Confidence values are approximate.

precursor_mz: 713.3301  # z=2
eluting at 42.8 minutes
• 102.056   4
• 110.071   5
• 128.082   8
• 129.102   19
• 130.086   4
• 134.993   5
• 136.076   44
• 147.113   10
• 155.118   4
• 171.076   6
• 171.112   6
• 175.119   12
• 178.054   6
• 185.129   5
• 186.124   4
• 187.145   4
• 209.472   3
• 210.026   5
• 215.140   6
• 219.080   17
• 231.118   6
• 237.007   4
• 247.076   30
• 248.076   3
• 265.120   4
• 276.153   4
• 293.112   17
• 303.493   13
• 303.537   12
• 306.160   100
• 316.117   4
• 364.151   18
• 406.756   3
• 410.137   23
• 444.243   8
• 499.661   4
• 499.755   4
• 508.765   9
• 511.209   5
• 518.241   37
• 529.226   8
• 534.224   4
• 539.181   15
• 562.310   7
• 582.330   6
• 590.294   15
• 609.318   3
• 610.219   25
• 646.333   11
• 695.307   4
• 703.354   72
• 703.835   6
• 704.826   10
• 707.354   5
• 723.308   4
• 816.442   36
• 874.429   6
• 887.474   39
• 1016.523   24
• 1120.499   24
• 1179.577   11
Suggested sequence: DMYEALGKPDMR
Probability: 99%
Competing matches: none close
PTMs: none
Formula: C60H96N16O20S2
Monoisotopic mass: 1424.6428 Da
Error: +2.0 ppm
Matched intensity: 76%
Cleavages seen: 9 of 11
Order not shown by the fragments: D1-M2, P9-D10
Peak identities:
- 102.056: imm E
- 136.076: imm Y
- 171.112: internal LG
- 175.119: y1
- 185.129: internal AL
- 186.124: internal GK
- 219.080: a2
- 247.076: b2
- 265.120: internal YE-CO
- 293.112: internal YE
- 306.160: y2
- 364.151: internal YEA
- 410.137: b3
- 444.243: y8++
- 499.755: y9-H2O++
- 508.765: y9++
- 518.241: y4
- 539.181: b4
- 590.294: y10++
- 610.219: b5
- 646.333: y5
- 695.307: a6
- 703.354: y6
- 723.308: b6
- 816.442: y7
- 887.474: y8
- 1016.523: y9
- 1120.499: b10
- 1179.577: y10

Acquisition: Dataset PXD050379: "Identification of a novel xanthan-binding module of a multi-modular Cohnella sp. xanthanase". Derived from Cohnella sp. Experimental condition: strain: 56 VKM B-36720; genome: JAZDQE000000000; material: culture supernatant (secretome); extract: in-gel tryptic digest. Digestion protease: trypsin. Acquisition details: instrument Q Exactive HF, fragmentation HCD.